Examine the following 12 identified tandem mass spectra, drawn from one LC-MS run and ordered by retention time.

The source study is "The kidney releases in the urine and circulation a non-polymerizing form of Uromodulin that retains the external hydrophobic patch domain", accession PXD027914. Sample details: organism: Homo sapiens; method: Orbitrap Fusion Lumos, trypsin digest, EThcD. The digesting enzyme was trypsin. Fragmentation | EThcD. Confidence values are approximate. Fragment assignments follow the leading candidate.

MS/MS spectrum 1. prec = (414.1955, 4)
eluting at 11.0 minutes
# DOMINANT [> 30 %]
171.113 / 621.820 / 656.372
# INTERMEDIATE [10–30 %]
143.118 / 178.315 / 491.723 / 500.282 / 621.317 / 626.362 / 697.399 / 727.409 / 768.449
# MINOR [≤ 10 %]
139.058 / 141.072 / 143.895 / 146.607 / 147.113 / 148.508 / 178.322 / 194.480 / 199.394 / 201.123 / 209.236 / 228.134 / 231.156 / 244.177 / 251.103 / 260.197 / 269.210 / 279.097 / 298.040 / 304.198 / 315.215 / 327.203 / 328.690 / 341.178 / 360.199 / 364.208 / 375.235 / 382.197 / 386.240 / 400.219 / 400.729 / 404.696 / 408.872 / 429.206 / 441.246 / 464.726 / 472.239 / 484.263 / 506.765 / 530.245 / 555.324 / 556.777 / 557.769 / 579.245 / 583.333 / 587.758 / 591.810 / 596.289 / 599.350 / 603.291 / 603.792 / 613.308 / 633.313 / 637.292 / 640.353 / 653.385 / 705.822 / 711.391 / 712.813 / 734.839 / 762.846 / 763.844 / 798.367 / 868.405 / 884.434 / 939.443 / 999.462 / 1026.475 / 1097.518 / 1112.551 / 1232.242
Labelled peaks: 530.245: c9^2, 429.206: c7^2, 637.292: c11^2, 798.367: z8, 762.846: c14^2, 705.822: c12^2, 382.197: z4, 579.245: b10^2, 360.199: c3, 587.758: c10^2, 712.813: z13^2, 596.289: z6, 147.113: y1, 633.313: c5, 464.726: c8^2, 231.156: c2
Matches:
  GREC(+57.02)ISHAMDVHGGK (90%)

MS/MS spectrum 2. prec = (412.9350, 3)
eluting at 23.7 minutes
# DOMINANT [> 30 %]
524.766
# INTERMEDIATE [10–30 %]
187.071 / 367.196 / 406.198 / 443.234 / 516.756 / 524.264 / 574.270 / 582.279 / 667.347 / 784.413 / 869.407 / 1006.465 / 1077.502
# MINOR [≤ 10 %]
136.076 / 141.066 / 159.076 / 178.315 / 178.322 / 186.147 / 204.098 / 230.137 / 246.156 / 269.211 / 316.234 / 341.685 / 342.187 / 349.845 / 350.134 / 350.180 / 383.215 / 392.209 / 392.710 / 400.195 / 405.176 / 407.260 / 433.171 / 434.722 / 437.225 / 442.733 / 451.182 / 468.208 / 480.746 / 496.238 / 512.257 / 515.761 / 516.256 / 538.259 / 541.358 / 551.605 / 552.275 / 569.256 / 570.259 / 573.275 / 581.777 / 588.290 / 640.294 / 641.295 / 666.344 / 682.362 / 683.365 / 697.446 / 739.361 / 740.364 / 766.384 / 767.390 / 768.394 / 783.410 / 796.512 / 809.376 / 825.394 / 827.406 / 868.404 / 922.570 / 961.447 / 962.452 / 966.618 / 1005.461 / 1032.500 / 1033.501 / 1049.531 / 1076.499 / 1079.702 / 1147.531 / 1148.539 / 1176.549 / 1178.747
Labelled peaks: 922.570: z8, 316.234: c3, 1079.702: c10, 697.446: c6, 966.618: c9, 407.260: prec-17^3, 796.512: c7, 541.358: z5
Matches:
  KGIRPQVAVLR (90%)

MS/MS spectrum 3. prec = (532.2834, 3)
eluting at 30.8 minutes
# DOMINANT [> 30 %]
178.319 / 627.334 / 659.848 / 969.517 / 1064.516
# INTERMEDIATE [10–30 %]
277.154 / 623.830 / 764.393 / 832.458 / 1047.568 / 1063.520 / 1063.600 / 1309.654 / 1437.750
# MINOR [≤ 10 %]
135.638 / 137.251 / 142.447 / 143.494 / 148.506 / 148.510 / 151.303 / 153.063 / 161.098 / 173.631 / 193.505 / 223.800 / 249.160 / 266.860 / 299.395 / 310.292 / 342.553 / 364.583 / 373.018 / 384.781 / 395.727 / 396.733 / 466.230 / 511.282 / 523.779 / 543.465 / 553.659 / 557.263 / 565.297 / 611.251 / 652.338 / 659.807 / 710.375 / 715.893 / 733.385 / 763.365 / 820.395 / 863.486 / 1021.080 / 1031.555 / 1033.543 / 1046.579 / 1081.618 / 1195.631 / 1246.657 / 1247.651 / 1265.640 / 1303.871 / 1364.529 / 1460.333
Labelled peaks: 659.848: y12^2, 969.517: c9, 627.334: z5, 764.393: z6, 832.458: c8, 1437.750: c13, 1309.654: c12, 1063.520: b10-17, 1047.568: y9, 277.154: b2, 565.297: c5, 1031.555: z9, 1247.651: z11+1 M+1, 1246.657: z11+1, 466.230: c4, 249.160: a2
Matches:
  IYGDVIPGHQPDKR (99%)

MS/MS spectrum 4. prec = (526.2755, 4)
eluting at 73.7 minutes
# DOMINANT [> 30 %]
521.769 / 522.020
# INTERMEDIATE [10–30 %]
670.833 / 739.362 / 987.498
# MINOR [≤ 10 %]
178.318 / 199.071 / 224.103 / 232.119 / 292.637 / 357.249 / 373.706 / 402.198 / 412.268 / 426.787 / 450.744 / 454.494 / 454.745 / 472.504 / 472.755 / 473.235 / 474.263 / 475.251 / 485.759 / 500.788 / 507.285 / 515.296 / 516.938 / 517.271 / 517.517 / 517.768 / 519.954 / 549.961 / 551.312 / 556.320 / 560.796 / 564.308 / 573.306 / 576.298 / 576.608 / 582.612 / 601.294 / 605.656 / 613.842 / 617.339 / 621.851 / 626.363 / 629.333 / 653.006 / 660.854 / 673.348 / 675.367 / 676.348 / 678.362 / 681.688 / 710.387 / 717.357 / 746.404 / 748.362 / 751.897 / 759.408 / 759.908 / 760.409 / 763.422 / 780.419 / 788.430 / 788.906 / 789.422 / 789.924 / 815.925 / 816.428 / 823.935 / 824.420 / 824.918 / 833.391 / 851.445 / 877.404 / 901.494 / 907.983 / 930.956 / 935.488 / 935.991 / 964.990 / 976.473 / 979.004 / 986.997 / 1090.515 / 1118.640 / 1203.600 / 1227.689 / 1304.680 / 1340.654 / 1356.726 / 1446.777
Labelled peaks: 522.020: prec-17^4, 521.769: prec-18^4, 739.362: c13^2, 670.833: c12^2, 605.656: y16^3, 626.363: z6, 454.745: y16^4 M+1, 763.422: z7, 653.006: z18^3, 678.362: z12^2, 613.842: z11^2, 877.404: c8, 979.004: z18^2, 748.362: c7, 851.445: z15^2, 824.918: c15^2 M+1, 454.494: y16^4, 976.473: c9, 760.409: y13^2 M+1, 824.420: c15^2, 564.308: z10^2, 1203.600: c11, 759.908: y13^2, 935.991: z17^2 M+1, 1090.515: c10, 816.428: z14^2 M+1, 621.851: y11^2, 507.285: z9^2, 751.897: z13^2, 629.333: y17^3, 935.488: z17^2, 823.935: y14^2, 573.306: y15^3, 450.744: z8^2, 815.925: z14^2, 402.198: c4, 473.235: c5, 357.249: y3, 1340.654: c12, 199.071: b2-18, 515.296: y9^2, 901.494: z8+1, 582.612: b16^3, 1356.726: z12+1, 1227.689: z11+1, 907.983: y16^2, 601.294: c6
Matches:
  ESAPAQFEVNLHHVADPIK (90%)

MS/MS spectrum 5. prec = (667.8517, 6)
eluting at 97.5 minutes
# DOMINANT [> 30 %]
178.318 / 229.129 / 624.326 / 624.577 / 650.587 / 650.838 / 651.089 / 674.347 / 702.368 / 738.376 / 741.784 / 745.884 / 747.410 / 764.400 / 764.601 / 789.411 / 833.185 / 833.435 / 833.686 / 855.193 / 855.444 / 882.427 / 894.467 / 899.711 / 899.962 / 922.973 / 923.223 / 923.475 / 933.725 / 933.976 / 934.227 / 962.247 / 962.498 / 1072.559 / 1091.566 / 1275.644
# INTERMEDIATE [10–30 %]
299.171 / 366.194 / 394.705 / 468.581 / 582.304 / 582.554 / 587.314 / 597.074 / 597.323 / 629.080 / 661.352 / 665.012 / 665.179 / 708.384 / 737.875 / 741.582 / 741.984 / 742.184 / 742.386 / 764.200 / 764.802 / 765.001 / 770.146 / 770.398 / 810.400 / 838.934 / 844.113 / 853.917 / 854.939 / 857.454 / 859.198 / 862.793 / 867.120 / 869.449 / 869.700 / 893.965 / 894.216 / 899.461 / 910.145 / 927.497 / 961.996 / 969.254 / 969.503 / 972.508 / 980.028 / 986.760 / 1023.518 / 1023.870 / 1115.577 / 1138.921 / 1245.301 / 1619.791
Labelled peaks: 882.427: c17^2, 702.368: y14^2, 745.884: y15^2, 1091.566: c34^3, 674.347: c7, 1275.644: c12, 1072.559: c33^3, 789.411: z7+1, 738.376: b22^3, 366.194: z6^2, 838.934: y17^2, 394.705: z7^2, 665.179: prec-17^6 M+1, 597.323: y18^3, 910.145: z28^3, 1115.577: c22^2, 665.012: prec-17^6, 661.352: z5+1, 867.120: b26^3, 587.314: c6, 1023.518: c20^2, 899.461: b27^3, 737.875: z15^2, 927.497: c9, 853.917: c16^2, 299.171: b3, 862.793: y26^3, 857.454: z26^3, 1619.791: c15, 810.400: c15^2, 468.581: y14^3
Matches:
  NAIDVGSRPYGQSAWSGKPGAIISVSPGAIGGFGANHHLR (90%)

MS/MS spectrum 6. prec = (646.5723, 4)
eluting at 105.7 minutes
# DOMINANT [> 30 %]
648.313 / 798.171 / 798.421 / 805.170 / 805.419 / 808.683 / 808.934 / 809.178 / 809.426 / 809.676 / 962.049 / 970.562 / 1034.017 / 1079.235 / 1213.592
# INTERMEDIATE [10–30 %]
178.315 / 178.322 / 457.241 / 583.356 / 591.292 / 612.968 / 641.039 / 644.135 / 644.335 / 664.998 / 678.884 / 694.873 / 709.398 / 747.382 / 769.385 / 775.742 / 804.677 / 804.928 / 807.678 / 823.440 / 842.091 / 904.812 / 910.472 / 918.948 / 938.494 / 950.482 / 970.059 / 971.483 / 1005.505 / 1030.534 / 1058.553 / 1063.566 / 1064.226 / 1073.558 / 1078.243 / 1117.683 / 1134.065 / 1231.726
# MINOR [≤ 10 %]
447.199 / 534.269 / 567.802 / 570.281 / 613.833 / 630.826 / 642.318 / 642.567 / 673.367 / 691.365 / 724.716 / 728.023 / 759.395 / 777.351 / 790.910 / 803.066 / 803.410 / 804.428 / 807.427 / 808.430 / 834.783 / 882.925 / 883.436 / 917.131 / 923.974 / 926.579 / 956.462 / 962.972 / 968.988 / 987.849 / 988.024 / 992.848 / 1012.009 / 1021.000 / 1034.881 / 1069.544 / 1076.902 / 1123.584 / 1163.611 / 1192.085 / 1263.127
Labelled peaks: 1213.592: c21^2, 648.313: y6, 1034.017: c18^2, 664.998: b17^3, 918.948: b15^2, 747.382: y7, 612.968: b15^3, 591.292: y5, 1134.065: z20^2, 1005.505: c17^2, 642.567: prec-17^4 M+1, 567.802: b9-18^2, 1069.544: z19^2, 1012.009: y18-18^2, 534.269: y4, 956.462: z17^2, 803.410: b6, 673.367: c5, 447.199: c3, 691.365: c11^2, 570.281: b14^3, 642.318: prec-17^4, 882.925: z16^2
Matches:
  HYEIIFLVHPDQSEQVGGMVER (99%)

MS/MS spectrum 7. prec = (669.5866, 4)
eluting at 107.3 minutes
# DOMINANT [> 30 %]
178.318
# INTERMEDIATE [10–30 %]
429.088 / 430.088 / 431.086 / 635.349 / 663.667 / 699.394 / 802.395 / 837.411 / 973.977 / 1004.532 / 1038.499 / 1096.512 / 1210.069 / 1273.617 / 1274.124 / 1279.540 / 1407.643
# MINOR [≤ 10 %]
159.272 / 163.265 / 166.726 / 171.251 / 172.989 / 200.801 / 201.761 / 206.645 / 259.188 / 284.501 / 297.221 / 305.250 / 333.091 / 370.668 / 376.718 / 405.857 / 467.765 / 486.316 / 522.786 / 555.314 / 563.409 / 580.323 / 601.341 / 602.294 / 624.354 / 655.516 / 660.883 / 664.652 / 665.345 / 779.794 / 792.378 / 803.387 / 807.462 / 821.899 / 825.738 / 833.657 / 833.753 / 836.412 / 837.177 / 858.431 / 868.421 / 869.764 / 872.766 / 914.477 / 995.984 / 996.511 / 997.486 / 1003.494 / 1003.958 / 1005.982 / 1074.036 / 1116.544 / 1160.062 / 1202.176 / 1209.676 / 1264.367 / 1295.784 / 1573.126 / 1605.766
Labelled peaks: 635.349: z13^2, 1274.124: c25^2 M+1, 1038.499: c20^2, 1407.643: c13, 1273.617: c25^2, 699.394: z14^2, 973.977: c19^2, 1279.540: c12, 1074.036: y21^2, 914.477: z18^2, 601.341: z6, 825.738: y24^3, 522.786: y10^2, 259.188: z2, 486.316: z5
Matches:
  SLAQEGMDDLDSKAVAQGIEDAVGKK (90%)

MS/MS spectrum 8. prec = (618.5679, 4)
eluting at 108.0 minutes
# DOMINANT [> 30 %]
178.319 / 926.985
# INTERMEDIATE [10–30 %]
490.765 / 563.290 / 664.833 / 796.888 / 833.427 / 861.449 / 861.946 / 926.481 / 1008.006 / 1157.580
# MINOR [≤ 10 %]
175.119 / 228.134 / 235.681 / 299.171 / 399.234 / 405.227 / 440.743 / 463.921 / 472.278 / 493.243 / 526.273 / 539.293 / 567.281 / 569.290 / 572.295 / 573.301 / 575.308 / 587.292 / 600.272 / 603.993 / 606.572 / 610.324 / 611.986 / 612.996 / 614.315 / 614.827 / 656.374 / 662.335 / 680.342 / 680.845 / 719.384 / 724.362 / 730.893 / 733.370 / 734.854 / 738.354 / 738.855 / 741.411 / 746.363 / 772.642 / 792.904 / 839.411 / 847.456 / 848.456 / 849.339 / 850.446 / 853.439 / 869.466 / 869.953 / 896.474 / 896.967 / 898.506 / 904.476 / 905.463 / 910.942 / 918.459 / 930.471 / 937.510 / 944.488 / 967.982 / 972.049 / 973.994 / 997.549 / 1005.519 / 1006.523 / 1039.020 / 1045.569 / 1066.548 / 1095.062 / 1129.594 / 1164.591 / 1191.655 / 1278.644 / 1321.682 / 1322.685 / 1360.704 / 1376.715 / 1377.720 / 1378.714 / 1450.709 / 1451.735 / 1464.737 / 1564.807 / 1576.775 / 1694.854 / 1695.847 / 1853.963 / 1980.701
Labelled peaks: 664.833: y12^2, 1008.006: c18^2, 490.765: b9^2, 1157.580: c21^2, 833.427: z7, 796.888: y14^2, 563.290: b10-18^2, 997.549: c9, 746.363: y13^2, 738.855: z13^2 M+1, 1095.062: z20^2, 738.354: z13^2, 539.293: c5, 910.942: z16^2, 572.295: b10^2, 587.292: z5, 175.119: y1, 869.953: c16^2, 569.290: y15^3
Matches:
  EHLAALMITYPSTHGVFEEGIR (99%)

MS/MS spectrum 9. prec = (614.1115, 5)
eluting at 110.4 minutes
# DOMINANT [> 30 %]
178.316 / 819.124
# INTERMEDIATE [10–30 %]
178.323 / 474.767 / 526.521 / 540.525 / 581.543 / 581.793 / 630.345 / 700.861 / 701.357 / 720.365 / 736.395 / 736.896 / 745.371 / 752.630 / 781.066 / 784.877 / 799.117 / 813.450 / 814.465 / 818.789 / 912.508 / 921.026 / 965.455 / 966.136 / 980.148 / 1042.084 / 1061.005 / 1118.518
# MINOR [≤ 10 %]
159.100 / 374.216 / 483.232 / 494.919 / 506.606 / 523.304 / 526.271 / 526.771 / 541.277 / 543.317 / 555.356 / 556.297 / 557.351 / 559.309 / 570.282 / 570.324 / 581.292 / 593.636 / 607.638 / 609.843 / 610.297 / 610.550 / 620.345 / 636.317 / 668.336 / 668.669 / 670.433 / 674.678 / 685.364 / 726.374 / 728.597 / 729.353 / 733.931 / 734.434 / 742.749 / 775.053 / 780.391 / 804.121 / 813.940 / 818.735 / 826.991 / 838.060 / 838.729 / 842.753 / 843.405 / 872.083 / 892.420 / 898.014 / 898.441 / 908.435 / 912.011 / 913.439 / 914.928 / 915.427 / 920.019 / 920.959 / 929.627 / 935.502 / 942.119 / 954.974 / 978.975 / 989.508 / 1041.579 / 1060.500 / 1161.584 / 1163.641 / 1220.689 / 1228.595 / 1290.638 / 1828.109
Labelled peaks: 701.357: b17^3, 720.365: b18^3, 784.877: y14^2, 474.767: c8^2, 1061.005: z18^2 M+1, 965.455: y9, 745.371: y7, 630.345: y6, 620.345: c10^2, 636.317: c15^3, 483.232: y9^2, 581.292: z11^2, 668.669: b16^3 M+1, 908.435: y8, 559.309: y5, 556.297: c9^2, 685.364: b11^2, 1060.500: z18^2, 915.427: z16^2 M+1, 818.735: c20^3, 1161.584: z11, 668.336: b16^3, 978.975: z17^2, 942.119: c24^3, 892.420: z8, 557.351: c5, 780.391: c19^3, 1290.638: z12, 729.353: z7, 670.433: c6, 914.928: z16^2, 872.083: y22^3, 523.304: b5-17
Matches:
  RKPASIYDYKFEDFEIVGYDADPSIK (90%)

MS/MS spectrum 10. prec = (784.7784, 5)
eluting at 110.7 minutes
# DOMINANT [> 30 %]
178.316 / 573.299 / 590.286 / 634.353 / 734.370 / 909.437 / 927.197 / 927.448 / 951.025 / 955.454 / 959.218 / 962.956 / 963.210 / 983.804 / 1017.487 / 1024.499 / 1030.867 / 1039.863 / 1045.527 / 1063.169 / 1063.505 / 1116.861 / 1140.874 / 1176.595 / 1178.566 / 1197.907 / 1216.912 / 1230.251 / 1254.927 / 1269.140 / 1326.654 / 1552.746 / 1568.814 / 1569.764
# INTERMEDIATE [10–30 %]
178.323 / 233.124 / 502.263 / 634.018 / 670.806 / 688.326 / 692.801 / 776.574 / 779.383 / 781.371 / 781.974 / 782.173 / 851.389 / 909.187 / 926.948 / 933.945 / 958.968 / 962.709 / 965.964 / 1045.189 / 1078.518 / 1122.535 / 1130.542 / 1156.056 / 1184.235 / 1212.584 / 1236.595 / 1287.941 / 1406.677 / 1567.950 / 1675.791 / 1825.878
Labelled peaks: 1269.140: c24^2, 1230.251: z34^3, 1116.861: z30^3, 1063.505: c29^3 M+1, 1326.654: c25^2, 573.299: c6, 1216.912: c34^3, 1017.487: c28^3, 1254.927: c35^3, 983.804: c27^3, 1063.169: c29^3, 734.370: z7, 1197.907: c33^3, 502.263: c5, 1078.518: z29^3, 851.389: c8, 233.124: c2, 1156.056: c22^2, 688.326: c7, 781.371: prec-17^5, 1406.677: c26^2
Matches:
  SQAPTADYAQVHDLQGAWVTPGLIDC(+57.02)HTHTVFGGNR (90%)

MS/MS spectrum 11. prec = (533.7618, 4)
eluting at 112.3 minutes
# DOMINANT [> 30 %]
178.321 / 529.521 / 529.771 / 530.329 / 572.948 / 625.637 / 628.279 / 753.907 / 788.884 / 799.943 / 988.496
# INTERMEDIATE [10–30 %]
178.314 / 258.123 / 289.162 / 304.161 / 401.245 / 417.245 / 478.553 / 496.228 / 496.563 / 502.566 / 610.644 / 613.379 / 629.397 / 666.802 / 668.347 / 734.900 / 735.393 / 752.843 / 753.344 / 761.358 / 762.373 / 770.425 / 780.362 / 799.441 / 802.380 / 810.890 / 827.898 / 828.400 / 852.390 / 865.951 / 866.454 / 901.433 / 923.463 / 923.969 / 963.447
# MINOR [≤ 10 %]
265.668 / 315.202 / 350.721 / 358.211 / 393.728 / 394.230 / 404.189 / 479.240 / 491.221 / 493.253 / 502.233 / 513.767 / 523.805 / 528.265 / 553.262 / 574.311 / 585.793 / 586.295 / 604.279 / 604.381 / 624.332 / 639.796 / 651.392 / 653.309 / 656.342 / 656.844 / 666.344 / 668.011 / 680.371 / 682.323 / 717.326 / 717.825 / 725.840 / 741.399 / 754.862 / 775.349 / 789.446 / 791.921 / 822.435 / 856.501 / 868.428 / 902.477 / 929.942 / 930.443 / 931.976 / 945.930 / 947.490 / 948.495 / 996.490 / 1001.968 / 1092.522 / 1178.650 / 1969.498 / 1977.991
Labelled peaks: 625.637: y17^3, 258.123: b2, 828.400: z15^2 M+1, 852.390: c16^2, 963.447: c8, 780.362: c14^2, 827.898: z15^2, 762.373: y14^2, 901.433: z16^2, 479.240: c4, 930.443: z17^2 M+1, 586.295: z11^2 M+1, 1001.968: c18^2, 574.311: z5, 585.793: z11^2, 682.323: z18^3, 929.942: z17^2, 513.767: z9^2
Matches:
  AWGFFHAESGAHPFSGWLK (90%)

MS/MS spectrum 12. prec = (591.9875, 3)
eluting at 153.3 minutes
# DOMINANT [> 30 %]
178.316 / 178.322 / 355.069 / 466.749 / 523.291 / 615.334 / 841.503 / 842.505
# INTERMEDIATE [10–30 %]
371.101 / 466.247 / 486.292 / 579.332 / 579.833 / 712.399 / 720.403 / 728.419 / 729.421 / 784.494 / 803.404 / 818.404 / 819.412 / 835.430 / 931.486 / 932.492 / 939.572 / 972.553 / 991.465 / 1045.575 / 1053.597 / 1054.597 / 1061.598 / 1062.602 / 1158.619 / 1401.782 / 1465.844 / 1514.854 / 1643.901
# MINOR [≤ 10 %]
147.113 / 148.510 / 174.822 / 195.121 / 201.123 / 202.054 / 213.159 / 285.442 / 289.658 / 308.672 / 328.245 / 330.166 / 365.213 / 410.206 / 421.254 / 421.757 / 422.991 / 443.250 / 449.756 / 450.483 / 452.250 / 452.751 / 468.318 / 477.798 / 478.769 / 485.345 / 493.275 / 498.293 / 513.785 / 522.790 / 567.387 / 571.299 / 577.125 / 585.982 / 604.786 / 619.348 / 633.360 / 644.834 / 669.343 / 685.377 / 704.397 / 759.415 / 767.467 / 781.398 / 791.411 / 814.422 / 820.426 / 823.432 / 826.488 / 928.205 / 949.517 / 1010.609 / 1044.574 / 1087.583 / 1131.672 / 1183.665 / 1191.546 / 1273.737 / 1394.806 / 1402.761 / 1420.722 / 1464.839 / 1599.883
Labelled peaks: 972.553: c10, 1158.619: c12, 486.292: y4, 991.465: z9, 803.404: z7, 784.494: c8, 213.159: b2, 633.360: y5, 585.982: prec-18^3, 147.113: y1, 781.398: y15^2, 1191.546: z11, 767.467: b8, 704.397: y6, 468.318: b5, 567.387: b6, 1087.583: c11, 485.345: c5, 308.672: y5-17^2, 195.121: y3^2
Matches:
  IVAALVAEMGDAFPELK (99%)
Further peaks fit a co-eluting peptide: QYAILNDILLPELEK (3+, m/z 591.33): 615.334: y5, 728.419: y6, 818.404: b7, 841.503: y7, 931.486: b8, 1044.574: b9